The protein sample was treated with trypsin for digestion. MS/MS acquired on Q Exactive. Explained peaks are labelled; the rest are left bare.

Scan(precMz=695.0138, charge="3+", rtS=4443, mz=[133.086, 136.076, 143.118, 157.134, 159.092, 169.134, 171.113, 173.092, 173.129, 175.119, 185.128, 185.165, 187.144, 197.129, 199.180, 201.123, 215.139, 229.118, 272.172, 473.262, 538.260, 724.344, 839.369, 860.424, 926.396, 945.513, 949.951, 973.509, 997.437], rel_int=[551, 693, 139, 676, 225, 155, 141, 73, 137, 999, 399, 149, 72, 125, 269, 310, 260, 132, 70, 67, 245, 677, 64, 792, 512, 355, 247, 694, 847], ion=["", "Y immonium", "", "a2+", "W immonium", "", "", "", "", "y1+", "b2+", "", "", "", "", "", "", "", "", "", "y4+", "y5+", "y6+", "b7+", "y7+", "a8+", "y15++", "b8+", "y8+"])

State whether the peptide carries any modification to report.
No reportable modification.

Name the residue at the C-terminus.
Residue: arginine (R).

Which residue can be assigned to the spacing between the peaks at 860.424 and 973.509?
The residue mass of leucine or isoleucine (L/I) is 113.084, which matches the gap of 113.085.

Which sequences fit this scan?
ALFERENILASDWYAER
Reliability: 0.99

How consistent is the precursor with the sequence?
Calc. m/z 695.0130, error +1.2 ppm.

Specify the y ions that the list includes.
y1, y4, y5, y6, y7, y8 and y15.